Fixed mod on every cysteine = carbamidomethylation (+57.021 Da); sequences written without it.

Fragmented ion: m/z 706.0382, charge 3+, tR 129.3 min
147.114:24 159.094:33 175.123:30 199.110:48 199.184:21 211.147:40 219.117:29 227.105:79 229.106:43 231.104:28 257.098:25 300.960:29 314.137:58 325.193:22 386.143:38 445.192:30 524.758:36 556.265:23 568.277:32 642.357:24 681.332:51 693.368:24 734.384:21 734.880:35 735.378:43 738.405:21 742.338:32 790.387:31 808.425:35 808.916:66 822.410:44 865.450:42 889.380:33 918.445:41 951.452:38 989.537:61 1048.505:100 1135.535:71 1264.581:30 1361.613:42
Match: AFVNPLIPESPEEEELFR
Chance of being right: 0.99
Calculated mass: 2115.0524 Da; Mass error: +19.0 ppm; Protein match: Acyl-coenzyme A thioesterase 9, mitochondrial (ACOT9, Q9Y305); Species: Homo sapiens; Precursor neutral mass: 2115.093 Da; Cleavage: one end was not made by the enzyme; Order not shown by the fragments: A1-F2, V3-L6, E14-F17
Annotated peaks:
m/z 175.123: y1
m/z 219.117: b2
m/z 314.137: internal-PES
m/z 325.193: internal-NPL
m/z 524.758: y8^2
m/z 568.277: y9^2
m/z 642.357: b6
m/z 681.332: y11^2
m/z 693.368: y5
m/z 822.410: y6
m/z 951.452: y7
m/z 1048.505: y8
m/z 1135.535: y9
m/z 1264.581: y10
m/z 1361.613: y11

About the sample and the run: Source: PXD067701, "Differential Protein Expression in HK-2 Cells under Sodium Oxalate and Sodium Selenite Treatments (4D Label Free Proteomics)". The sample was sourced from Homo sapiens. Conditions of this sample: strain: HK-2; material: cells; treatment: sodium oxalate. Enzyme: trypsin. Fragment spectra were generated by HCD and measured on Q Exactive.